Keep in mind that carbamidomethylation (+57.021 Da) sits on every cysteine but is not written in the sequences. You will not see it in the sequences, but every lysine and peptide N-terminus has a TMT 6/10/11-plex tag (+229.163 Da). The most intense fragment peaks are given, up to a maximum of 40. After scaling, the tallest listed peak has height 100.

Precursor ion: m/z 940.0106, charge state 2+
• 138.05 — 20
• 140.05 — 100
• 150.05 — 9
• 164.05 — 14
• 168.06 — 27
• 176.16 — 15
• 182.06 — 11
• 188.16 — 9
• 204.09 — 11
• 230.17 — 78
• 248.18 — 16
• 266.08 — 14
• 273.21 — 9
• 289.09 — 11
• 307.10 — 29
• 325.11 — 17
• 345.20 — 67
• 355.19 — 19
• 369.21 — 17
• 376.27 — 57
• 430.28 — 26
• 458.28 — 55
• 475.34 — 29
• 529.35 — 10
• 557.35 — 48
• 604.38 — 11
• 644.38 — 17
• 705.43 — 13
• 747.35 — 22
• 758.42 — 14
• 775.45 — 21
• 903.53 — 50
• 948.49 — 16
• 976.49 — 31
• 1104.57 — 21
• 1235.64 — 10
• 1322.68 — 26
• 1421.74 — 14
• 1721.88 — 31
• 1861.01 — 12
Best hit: DIVSNW[+31.9898]PTTEVK, probability 0.90
PTMs: dioxidation on W6 | Chemical formula: C78[13C]8H137N17[15N]2O27 | Error: -3.9 ppm | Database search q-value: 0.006 | Observed mass: 1878.007 Da | Stretches of unproven order: P7-T8
Ions assigned:
• 138.05 — 20 = none
• 140.05 — 100 = none
• 150.05 — 9 = none
• 164.05 — 14 = none
• 168.06 — 27 = none
• 176.16 — 15 = none
• 182.06 — 11 = none
• 188.16 — 9 = none
• 204.09 — 11 = none
• 230.17 — 78 = cleaved tag
• 248.18 — 16 = none
• 266.08 — 14 = none
• 273.21 — 9 = none
• 289.09 — 11 = none
• 307.10 — 29 = none
• 325.11 — 17 = none
• 345.20 — 67 = b1
• 355.19 — 19 = none
• 369.21 — 17 = none
• 376.27 — 57 = y1
• 430.28 — 26 = a2
• 458.28 — 55 = b2
• 475.34 — 29 = y2
• 529.35 — 10 = a3
• 557.35 — 48 = b3
• 604.38 — 11 = y3
• 644.38 — 17 = b4
• 705.43 — 13 = y4
• 747.35 — 22 = none
• 758.42 — 14 = b5
• 775.45 — 21 = none
• 903.53 — 50 = y6
• 948.49 — 16 = a6
• 976.49 — 31 = b6
• 1104.57 — 21 = y7-NH3
• 1235.64 — 10 = y8
• 1322.68 — 26 = y9
• 1421.74 — 14 = y10
• 1721.88 — 31 = none
• 1861.01 — 12 = none

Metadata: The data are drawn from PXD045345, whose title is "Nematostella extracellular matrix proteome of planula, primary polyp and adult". The biological source of the sample is Nematostella vectensis. The sample: material: decellularized mesoglea (extracellular matrix). The enzyme used for digestion was trypsin. Mass spectrometer: Q Exactive.